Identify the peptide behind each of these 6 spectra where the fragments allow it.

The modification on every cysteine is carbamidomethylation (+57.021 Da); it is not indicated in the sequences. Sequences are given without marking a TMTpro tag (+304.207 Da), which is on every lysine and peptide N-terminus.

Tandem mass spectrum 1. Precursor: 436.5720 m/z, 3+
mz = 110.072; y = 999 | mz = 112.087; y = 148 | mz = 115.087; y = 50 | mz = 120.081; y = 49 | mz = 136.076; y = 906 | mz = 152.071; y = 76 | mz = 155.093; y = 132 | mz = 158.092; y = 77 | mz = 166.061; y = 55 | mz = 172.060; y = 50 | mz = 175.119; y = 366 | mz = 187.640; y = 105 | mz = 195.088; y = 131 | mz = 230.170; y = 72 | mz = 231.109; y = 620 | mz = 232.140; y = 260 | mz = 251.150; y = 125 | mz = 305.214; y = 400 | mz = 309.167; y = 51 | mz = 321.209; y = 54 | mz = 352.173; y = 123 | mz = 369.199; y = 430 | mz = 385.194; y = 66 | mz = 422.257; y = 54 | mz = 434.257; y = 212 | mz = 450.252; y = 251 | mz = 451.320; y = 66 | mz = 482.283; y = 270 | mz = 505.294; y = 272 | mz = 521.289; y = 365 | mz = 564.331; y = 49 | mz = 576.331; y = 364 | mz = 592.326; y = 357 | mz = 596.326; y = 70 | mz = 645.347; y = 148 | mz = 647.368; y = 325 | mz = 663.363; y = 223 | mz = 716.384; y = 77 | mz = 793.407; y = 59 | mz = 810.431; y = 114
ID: unidentified

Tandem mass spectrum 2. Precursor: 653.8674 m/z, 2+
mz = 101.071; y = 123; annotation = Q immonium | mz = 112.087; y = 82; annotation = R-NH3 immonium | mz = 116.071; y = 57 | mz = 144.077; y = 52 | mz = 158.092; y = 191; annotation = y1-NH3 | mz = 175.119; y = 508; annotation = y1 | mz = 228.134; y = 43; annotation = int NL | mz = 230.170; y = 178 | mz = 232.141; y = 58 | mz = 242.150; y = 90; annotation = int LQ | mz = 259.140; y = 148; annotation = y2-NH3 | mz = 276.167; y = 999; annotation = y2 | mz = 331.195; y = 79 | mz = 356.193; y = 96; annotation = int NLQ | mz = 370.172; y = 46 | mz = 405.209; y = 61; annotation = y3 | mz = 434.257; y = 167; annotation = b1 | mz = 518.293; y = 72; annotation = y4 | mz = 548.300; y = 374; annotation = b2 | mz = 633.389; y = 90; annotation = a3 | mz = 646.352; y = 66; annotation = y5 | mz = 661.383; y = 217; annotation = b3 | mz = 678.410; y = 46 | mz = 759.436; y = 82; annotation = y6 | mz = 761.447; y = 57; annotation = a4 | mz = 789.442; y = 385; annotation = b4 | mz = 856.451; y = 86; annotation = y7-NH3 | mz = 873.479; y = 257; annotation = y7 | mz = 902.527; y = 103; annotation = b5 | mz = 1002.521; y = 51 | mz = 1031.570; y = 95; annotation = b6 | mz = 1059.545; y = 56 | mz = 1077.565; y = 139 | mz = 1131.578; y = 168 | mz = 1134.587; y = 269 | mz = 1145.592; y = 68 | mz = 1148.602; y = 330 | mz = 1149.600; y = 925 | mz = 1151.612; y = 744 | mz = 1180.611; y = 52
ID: Q(deam)NLQLETR - firm
Calculated monoisotopic mass: 1305.7213 Da
Cleavages seen: 7 of 7

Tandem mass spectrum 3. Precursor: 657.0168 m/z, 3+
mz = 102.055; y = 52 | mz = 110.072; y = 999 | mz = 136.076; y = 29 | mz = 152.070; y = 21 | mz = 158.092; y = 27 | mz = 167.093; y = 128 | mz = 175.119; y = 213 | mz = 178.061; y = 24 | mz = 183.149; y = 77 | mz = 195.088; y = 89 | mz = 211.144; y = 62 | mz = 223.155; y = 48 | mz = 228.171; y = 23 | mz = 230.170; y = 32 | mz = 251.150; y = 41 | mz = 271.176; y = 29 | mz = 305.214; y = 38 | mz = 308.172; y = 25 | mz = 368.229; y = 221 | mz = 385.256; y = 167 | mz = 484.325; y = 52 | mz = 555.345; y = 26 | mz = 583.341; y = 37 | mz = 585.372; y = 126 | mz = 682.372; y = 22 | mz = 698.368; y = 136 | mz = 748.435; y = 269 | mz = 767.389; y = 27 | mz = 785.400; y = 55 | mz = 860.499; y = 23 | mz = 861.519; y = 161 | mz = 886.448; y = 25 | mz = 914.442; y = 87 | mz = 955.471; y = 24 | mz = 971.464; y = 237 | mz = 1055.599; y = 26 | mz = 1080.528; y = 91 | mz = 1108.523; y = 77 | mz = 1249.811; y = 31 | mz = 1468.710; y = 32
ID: unidentified

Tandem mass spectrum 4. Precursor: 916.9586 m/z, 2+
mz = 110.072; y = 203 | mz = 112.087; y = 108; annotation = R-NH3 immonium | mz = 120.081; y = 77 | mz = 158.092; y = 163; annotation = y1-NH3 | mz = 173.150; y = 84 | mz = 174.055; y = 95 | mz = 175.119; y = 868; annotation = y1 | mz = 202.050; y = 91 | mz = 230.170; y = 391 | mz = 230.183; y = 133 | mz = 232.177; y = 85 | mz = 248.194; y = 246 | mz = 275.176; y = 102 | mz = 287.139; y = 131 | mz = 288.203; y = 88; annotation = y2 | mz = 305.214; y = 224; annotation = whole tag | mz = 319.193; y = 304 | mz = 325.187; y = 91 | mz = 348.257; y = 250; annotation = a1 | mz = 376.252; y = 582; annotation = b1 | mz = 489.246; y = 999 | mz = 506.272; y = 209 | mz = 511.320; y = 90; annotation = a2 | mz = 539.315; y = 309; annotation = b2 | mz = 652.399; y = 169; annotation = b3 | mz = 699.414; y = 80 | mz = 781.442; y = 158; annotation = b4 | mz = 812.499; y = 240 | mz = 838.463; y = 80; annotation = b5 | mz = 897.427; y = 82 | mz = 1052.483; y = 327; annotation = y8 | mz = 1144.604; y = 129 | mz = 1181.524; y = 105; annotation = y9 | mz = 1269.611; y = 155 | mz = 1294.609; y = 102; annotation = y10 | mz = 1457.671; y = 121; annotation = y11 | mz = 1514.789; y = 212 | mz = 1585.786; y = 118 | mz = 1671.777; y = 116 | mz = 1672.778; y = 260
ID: AYLEGECVEW(kyn)LR - good
Calculated monoisotopic mass: 1831.9099 Da
Cleavages seen: 7 of 11

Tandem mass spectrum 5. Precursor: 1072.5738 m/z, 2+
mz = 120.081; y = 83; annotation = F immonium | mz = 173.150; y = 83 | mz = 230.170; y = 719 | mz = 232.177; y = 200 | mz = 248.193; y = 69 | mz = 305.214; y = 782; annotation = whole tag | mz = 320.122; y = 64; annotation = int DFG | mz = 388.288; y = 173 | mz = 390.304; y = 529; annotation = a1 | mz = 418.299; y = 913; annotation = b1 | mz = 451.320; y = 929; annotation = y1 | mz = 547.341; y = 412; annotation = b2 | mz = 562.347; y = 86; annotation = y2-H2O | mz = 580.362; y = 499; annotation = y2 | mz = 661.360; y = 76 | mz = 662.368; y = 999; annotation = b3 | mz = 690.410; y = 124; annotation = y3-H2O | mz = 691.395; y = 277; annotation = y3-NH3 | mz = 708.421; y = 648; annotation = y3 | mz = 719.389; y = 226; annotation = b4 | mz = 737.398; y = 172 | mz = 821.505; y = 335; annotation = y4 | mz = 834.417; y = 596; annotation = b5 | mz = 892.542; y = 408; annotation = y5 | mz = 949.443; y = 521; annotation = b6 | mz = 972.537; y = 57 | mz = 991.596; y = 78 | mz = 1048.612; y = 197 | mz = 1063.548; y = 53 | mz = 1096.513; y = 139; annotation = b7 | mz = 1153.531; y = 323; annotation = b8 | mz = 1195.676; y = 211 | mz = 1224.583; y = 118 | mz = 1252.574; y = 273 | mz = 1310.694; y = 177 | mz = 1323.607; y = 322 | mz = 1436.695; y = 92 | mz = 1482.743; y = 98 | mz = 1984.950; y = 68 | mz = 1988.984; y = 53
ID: IEDGN(deam)DFGVAIQEK - firm
Calculated monoisotopic mass: 2143.1294 Da
Cleavages seen: 13 of 13

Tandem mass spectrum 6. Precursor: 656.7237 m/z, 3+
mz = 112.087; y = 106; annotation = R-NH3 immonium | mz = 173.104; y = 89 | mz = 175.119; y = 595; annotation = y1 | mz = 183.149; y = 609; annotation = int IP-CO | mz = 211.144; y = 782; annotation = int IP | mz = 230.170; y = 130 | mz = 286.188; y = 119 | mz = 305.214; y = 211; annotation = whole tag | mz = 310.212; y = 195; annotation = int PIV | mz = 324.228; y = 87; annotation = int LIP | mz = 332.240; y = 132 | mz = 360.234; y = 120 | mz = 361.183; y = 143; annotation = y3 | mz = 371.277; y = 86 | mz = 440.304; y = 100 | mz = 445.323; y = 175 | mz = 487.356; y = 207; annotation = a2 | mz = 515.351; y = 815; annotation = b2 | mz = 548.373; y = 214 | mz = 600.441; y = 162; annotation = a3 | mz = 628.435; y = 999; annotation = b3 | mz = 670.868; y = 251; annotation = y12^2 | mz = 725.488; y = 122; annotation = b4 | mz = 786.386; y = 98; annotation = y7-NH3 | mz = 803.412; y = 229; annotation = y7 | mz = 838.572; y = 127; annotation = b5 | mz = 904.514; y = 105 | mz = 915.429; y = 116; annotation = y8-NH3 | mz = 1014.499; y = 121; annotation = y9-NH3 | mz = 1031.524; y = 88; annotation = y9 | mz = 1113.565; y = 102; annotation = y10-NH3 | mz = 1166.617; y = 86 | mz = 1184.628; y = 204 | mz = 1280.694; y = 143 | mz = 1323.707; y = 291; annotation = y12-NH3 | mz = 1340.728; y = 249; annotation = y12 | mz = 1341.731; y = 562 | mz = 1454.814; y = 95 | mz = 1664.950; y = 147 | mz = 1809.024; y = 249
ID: PLIPIVVEQTGRGER - firm
Calculated monoisotopic mass: 1967.1488 Da
Cleavages seen: 8 of 14

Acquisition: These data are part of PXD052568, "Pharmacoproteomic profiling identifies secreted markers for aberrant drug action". Taxon: Homo sapiens. Peptides were produced with trypsin as the protease.